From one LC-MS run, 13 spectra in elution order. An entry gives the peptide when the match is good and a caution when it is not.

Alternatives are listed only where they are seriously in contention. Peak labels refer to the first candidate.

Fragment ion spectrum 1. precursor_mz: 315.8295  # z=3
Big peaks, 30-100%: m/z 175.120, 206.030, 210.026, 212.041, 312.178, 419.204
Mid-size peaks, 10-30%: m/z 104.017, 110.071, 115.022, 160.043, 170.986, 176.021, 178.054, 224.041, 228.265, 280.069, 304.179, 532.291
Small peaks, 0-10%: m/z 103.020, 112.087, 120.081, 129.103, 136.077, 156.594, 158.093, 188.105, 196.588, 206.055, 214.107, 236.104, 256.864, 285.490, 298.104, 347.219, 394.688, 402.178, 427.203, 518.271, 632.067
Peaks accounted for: 110.071 imm H, 112.087 imm R-NH3, 120.081 imm F, 156.594 y2++, 158.093 y1-NH3, 175.120 y1, 214.107 y3++, 304.179 b2, 312.178 y2, 394.688 y6++, 402.178 b3-NH3, 419.204 b3, 427.203 y3, 518.271 b4
Best hit: RFDVDHR picked at isotope +1
Certainty: 0.99
Modified residues: none
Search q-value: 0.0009
Observed mass: 944.467 Da (M+1 peak)
Stretches of unproven order: none

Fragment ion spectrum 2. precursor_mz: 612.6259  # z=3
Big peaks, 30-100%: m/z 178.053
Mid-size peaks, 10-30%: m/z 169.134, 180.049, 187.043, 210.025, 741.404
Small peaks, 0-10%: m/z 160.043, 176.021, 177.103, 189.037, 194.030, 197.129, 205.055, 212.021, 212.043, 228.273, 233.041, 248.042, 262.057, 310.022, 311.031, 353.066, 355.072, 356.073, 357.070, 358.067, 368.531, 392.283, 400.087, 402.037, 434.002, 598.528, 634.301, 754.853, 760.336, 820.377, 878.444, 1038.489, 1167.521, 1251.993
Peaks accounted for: 169.134 a2, 197.129 b2, 741.404 y6, 754.853 y12++, 820.377 y13++, 878.444 y7, 1038.489 y8, 1167.521 y9
Best hit: PVMNQVEC[+57.0215]HPNLNQR
Certainty: 0.90
Modified residues: carbamidomethylation on C8
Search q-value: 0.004
Observed mass: 1834.856 Da
Stretches of unproven order: P1-V2, N4-V6, P10-R15

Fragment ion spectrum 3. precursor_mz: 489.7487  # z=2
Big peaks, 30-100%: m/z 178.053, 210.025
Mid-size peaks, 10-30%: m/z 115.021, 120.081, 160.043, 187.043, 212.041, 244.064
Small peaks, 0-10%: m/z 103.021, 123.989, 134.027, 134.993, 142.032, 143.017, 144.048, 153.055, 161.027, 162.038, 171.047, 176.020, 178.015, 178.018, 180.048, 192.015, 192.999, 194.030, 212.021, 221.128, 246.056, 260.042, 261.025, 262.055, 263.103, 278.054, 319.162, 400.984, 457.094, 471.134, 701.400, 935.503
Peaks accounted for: -
Best hit: no confident match
Observed mass: 977.483 Da

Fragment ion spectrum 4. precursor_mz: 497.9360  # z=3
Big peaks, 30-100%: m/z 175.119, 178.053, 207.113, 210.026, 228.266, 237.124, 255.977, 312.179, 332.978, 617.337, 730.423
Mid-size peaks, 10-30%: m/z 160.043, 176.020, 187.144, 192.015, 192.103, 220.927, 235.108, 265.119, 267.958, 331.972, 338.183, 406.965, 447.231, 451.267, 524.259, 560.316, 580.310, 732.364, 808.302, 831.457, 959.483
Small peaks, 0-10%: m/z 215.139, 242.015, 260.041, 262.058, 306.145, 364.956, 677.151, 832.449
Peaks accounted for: 175.119 y1, 207.113 a2, 235.108 b2, 306.145 b3, 312.179 y2, 524.259 y4, 959.483 y8
Best hit: AYALIQVAHPDHR picked at isotope +1
Certainty: 0.99
Modified residues: none
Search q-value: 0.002
Observed mass: 1490.786 Da (M+1 peak)
Stretches of unproven order: A1-Y2, Q6-H9, P10-D11

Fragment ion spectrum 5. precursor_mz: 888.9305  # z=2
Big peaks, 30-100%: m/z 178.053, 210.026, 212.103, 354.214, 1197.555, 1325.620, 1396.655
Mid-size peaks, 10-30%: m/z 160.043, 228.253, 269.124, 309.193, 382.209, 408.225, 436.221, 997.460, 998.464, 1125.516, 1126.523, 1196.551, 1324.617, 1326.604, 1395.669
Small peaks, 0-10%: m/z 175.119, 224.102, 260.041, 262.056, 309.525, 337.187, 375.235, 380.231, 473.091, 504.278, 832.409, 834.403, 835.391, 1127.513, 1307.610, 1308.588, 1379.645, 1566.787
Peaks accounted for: 175.119 y1, 212.103 b2, 269.124 b3, 354.214 a4, 375.235 y3, 382.209 b4, 504.278 y4, 834.403 y7, 997.460 y8, 1125.516 y9, 1196.551 y10, 1324.617 y11
Best hit: [+57.0215]-GPGIAQAQYNTDESIR
Certainty: 0.55
Observed mass: 1775.846 Da

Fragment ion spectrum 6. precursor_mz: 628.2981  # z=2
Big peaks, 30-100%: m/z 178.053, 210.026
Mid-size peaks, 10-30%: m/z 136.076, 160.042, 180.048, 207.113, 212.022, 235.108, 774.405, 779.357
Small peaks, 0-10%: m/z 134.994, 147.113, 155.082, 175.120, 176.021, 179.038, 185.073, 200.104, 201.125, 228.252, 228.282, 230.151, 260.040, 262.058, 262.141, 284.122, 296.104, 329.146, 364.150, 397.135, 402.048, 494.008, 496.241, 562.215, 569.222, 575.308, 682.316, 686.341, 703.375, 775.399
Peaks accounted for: 136.076 imm Y, 147.113 y1, 201.125 y2-NH3, 207.113 a2, 235.108 b2, 364.150 b3, 496.241 y4, 562.215 internal PE[+57.0215]YD, 779.357 y6
Best hit: YAELPE[+57.0215]YDAK
Certainty: 0.70
Observed mass: 1254.582 Da

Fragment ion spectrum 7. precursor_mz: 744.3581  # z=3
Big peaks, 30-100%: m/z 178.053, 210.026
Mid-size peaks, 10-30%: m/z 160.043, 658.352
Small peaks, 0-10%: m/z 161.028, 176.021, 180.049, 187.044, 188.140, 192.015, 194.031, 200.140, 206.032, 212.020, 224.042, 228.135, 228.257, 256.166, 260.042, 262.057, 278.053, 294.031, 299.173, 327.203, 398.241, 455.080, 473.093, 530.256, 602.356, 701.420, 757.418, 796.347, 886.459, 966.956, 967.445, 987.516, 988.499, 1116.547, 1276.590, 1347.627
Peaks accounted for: 299.173 b2, 398.241 b3, 658.352 y5, 757.418 y6, 796.347 y13++, 886.459 y7, 966.956 y16++, 987.516 y8, 1116.547 y9, 1276.590 y10, 1347.627 y11
Best hit: [+57.0215]-IQVLEDEAC[+57.0215]ETEVPEREK
Certainty: 0.70
Observed mass: 2230.052 Da

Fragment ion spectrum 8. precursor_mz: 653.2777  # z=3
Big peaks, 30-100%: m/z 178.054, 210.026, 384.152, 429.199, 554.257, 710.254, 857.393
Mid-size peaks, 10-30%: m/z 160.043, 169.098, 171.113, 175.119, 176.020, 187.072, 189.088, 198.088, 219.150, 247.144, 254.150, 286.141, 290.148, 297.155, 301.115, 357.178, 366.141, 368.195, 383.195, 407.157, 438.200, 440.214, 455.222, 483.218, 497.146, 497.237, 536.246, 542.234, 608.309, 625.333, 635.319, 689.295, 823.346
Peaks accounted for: 175.119 y1, 290.148 y2, 429.199 y7++, 497.146 b4, 542.234 y4, 689.295 y5, 710.254 b6, 823.346 b7, 857.393 y7
Best hit: C[+39.9949]EHSVNIYDPAFHDDR
Certainty: 0.70
Observed mass: 1956.811 Da

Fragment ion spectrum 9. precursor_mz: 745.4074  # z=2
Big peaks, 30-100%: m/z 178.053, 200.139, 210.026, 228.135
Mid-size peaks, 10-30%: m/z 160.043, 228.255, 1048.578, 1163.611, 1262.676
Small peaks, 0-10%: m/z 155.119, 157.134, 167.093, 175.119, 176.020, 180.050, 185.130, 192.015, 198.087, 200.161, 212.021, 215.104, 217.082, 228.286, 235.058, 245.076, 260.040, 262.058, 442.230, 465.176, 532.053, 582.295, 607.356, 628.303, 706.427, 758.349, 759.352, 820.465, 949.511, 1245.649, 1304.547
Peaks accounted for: 200.139 a2, 215.104 internal VD, 228.135 b2, 442.230 b4, 607.356 y5, 706.427 y6, 820.465 y7, 949.511 y8, 1048.578 y9, 1163.611 y10, 1245.649 y11-NH3, 1262.676 y11
Best hit: [+57.0215]-GIVDVENVANFKK
Certainty: 0.65
Observed mass: 1488.800 Da

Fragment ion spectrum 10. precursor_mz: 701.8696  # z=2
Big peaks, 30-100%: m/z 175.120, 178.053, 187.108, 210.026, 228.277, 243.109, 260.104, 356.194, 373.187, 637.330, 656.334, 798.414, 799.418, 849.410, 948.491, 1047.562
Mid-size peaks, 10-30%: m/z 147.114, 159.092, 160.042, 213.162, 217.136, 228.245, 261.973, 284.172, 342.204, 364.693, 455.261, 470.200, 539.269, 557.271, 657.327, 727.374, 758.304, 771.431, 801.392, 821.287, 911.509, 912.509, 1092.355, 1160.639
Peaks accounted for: 175.120 y1, 243.109 b2, 356.194 b3, 455.261 b4, 637.330 y5, 849.410 y7, 948.491 y8, 1047.562 y9, 1160.639 y10
Best hit: [+57.0215]-GQLVVPDSFIDR
Certainty: 0.70
Observed mass: 1401.725 Da

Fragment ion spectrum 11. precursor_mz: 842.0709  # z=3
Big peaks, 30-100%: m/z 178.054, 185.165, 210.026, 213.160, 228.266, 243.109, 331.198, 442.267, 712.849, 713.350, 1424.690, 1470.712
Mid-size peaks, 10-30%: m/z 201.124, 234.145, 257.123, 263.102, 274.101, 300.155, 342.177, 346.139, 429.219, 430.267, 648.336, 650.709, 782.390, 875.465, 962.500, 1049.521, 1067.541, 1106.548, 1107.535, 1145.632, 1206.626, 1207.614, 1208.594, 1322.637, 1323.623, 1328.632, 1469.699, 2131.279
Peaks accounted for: 234.145 y2, 243.109 b3, 342.177 b4, 712.849 y12++, 713.350 y12++ M+1, 782.390 y6, 1424.690 y12
Best hit: NGAVWVSEGAQPPYAVDFTHYSK picked at isotope +1
Certainty: 0.60
Observed mass: 2523.191 Da (M+1 peak)

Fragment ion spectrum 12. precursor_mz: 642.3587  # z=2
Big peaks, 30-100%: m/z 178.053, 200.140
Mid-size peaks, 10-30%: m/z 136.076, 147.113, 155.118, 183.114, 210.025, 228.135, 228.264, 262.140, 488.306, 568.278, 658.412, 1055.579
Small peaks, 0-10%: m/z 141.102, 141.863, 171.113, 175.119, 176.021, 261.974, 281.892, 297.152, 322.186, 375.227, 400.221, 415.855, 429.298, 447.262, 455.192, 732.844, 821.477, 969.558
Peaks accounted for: 136.076 imm Y, 147.113 y1, 171.113 internal GI, 200.140 a2, 228.135 b2, 262.140 y2, 297.152 b3-H2O, 375.227 y3, 447.262 internal YGIL, 455.192 internal SFYG, 488.306 y4, 658.412 y6, 821.477 y7, 1055.579 y9
Best hit: NISFYGILLDK picked at isotope +1
Certainty: 0.99
Modified residues: none
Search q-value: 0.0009
Observed mass: 1282.703 Da (M+1 peak)
Stretches of unproven order: N1-I2, S3-F4, G6-I7

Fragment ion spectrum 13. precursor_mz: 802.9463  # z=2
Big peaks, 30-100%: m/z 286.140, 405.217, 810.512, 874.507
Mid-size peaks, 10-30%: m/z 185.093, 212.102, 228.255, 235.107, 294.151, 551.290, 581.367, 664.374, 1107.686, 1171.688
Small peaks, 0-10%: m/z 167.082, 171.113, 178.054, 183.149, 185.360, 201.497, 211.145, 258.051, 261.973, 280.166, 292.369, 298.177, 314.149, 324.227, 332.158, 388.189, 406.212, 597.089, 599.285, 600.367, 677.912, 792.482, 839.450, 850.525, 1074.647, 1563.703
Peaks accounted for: 167.082 internal PS-H2O, 171.113 b2, 183.149 internal IP-CO, 185.093 internal PS, 211.145 internal IP, 280.166 internal PSI-H2O, 286.140 b3, 294.151 y2, 298.177 internal PSI, 324.227 internal IPL, 551.290 y5, 581.367 internal PLLTGV, 599.285 b6-H2O, 664.374 y6, 810.512 y8-CH4SO, 874.507 y8, 1074.647 y10, 1107.686 y11-CH4SO, 1171.688 y11
Best hit: LGDFPSIPLLTGVM[+15.9949]K picked at isotope +1
Certainty: 0.99
Modified residues: oxidation on M14
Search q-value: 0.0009
Observed mass: 1603.878 Da (M+1 peak)
Stretches of unproven order: L1-G2, S6-I7, P8-L9, T11-V13, M14-K15

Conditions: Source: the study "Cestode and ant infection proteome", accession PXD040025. Sample source (organism): Temnothorax nylanderi. Digested with trypsin. Fragmentation by HCD; spectra measured on Q Exactive HF.